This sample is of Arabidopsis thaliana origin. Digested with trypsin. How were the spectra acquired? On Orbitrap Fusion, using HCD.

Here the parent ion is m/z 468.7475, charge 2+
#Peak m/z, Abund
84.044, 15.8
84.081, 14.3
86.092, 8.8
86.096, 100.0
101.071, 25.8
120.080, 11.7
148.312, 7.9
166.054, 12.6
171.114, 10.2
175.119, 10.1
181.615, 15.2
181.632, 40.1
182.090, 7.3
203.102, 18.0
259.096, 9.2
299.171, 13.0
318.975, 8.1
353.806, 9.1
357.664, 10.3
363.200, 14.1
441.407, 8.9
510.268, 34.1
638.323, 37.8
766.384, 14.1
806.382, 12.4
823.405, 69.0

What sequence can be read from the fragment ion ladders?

Given a precursor m/z of 468.7475 and a charge of 2+, the neutral mass equals 935.480 Da.

y series read C-terminus first; origin at water plus a proton (19.018):
y1 175.119: +156.101 = R
y3 363.200: +188.081 = a gap that fits G + M, or S + T (order open)
y4 510.268: +147.068 = F
y5 638.323: +128.055 = Q
y6 766.384: +128.061 = Q
y7 823.405: +57.021 = G
The whole peptide (MH+) lies 113.08 above the last y ion, matching L/I

Start at 1.007 (a proton) and follow the b series from the N-terminus:
b2 171.114: +170.107 = a gap that fits A + V, or G + L/I (order open)
b3 299.171: +128.057 = Q

That gives LGQQF[gap 188.081]R; these steps do not settle the rest. Any L could be I.

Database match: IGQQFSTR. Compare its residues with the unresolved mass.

- ST: calculated 188.080, observed 188.081
Total: 935.482 Da calculated, 935.480 Da from the precursor.

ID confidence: 0.99
Assigned peaks:
86.096 → imm(L/I)
823.405 → y7
638.323 → y5
510.268 → y4
101.071 → imm(Q)
84.044 → imm(Q-NH3)
363.200 → y3
766.384 → y6
299.171 → b3
806.382 → y7-NH3
120.080 → imm(F)
171.114 → b2
175.119 → y1